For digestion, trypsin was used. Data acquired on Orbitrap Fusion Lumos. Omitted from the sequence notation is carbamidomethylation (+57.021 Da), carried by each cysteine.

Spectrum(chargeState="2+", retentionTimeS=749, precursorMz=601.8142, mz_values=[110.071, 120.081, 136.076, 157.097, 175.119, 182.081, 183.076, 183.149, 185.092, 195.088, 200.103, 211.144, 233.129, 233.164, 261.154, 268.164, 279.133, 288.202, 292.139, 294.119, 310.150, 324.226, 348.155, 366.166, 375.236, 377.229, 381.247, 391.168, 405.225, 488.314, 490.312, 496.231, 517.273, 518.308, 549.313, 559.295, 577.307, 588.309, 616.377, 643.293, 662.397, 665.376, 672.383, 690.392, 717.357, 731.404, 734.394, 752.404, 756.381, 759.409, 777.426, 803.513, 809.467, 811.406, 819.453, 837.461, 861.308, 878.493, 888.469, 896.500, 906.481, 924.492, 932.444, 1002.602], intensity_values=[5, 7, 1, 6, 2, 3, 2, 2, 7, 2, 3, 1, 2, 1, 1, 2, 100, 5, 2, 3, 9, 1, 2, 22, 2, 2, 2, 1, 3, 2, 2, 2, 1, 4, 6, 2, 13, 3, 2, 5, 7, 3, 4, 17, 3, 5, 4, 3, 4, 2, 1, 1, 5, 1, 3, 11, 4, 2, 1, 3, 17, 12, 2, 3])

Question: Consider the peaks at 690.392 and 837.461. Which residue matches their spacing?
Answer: Here the gap is 147.069, a match for phenylalanine (F) with its residue mass of 147.068.

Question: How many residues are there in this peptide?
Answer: A total of 11 residues.

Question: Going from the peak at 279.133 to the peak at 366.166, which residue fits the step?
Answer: A residue mass of 87.032, that of serine (S), matches the observed gap of 87.033.

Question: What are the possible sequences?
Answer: TAHGPILFSPY, probability 99%

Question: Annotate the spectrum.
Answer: immonium H (110.071) | immonium F (120.081) | immonium Y (136.076) | int. SP-CO (157.097) | y1 (182.081) | int. PI-CO (183.149) | int. SP (185.092) | int. HG (195.088) | int. PI (211.144) | int. GPI (268.164) | y2 (279.133) | b3-H2O (292.139) | b3 (310.150) | int. PIL (324.226) | y3-H2O (348.155) | y3 (366.166) | int. GPIL (381.247) | int. HGPI (405.225) | a6 (549.313) | b6-H2O (559.295) | b6 (577.307) | a7 (662.397) | b7-H2O (672.383) | b7 (690.392) | a8 (809.467) | b8-H2O (819.453) | b8 (837.461) | a9 (896.500) | b9-H2O (906.481) | b9 (924.492)

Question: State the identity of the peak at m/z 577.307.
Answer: The ion observed at m/z 577.307 is b6. It represents the first 6 residues (TAHGPI), charge 1+.

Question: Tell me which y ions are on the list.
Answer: y1, y2 and y3.

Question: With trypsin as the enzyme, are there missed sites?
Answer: No missed sites.

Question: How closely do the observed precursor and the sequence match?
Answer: Calculated m/z: 601.8139; error: +0.6 ppm.